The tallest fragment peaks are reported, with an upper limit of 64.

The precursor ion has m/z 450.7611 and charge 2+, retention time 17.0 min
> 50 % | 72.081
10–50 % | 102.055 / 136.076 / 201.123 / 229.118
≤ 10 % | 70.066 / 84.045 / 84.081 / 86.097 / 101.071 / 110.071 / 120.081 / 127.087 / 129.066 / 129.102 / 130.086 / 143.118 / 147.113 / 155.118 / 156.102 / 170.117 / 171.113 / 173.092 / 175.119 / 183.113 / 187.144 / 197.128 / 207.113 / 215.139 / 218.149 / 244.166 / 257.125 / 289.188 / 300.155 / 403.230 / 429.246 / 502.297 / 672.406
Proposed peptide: VEAVVNAAK
Match probability: 99%
Formula: C39H69N11O13
Mass error: +0.0 ppm
Intensity explained: 75%
Backbone bonds with an ion: 7 of 8
Species: Priestia megaterium
Measured neutral mass: 899.508 Da
Assignments: 72.081 Imm-V, 201.123 a2, 229.118 b2, 102.055 Imm-E, 84.081 Imm-K-NH3, 129.102 y1-H2O, 84.045 Imm-E-H2O, 147.113 y1, 130.086 y1-NH3, 143.118 internal-AV-CO, 300.155 b3, 403.230 y4, 502.297 y5, 171.113 internal-AV, 218.149 y2, 289.188 y3, 672.406 y7, 257.125 internal-NAA

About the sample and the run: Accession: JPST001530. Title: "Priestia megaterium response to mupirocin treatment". The sample comes from Priestia megaterium NBRC 15308 = ATCC 14581. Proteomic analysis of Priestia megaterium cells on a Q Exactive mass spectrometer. Sample conditions: strain: NBRC 15308 (ATCC 14581). Digestion: trypsin. Analysis was carried out on Q Exactive.